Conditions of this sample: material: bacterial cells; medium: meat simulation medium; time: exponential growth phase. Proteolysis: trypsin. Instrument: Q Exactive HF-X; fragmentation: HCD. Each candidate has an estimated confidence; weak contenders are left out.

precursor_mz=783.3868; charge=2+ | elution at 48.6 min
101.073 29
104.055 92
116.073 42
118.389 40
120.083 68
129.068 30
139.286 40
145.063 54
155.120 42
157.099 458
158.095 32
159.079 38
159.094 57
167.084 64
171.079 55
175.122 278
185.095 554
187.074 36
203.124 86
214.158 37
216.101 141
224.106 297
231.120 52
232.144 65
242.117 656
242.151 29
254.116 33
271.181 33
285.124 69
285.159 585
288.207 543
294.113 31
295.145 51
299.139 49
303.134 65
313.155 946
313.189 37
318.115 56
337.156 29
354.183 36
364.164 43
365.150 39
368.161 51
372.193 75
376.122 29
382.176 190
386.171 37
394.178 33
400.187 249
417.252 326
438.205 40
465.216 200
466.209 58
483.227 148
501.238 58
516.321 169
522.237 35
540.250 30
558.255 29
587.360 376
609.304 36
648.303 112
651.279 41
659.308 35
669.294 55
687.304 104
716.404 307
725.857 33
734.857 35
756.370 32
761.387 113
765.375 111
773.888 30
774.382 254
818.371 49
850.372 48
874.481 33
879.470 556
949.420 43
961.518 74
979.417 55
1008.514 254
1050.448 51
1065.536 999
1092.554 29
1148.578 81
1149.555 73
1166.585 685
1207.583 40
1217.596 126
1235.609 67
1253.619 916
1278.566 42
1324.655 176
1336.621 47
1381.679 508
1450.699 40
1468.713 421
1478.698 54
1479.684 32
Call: PSGASTGEYEAVELR - 99%
Modified residues: none
Elemental formula: C66H104N18O26
Theoretical neutral mass: 1564.7369 Da
Explained intensity: 83%
Bond coverage: 14 of 14
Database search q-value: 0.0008
Specificity: one end was not made by the enzyme
Order not fixed by the main ion series: none
Identified fragments: 101.073 internal GA-CO, 129.068 internal GA, 145.063 internal SG, 157.099 a2, 158.095 y1-NH3, 159.079 internal AS, 167.084 b2-H2O, 175.122 y1, 185.095 b2, 187.074 internal GE, 216.101 internal SGA, 224.106 b3-H2O, 242.117 b3, 271.181 y2-NH3, 285.159 a4, 288.207 y2, 295.145 b4-H2O, 303.134 internal SGAS, 313.155 b4, 372.193 a5, 382.176 b5-H2O, 400.187 b5, 417.252 y3, 483.227 b6-H2O, 501.238 b6, 516.321 y4, 540.250 b7-H2O, 558.255 b7, 587.360 y5, 659.308 a8, 669.294 b8-H2O, 687.304 b8, 716.404 y6, 725.857 y14-H2O^2, 734.857 y14^2, 774.382 p-H2O^2, 850.372 b9, 879.470 y7, 979.417 b10, 1008.514 y8, 1050.448 b11, 1065.536 y9, 1148.578 y10-H2O, 1149.555 y10-NH3, 1166.585 y10, 1235.609 y11-H2O, 1253.619 y11, 1278.566 b13, 1324.655 y12, 1381.679 y13, 1450.699 y14-H2O, 1468.713 y14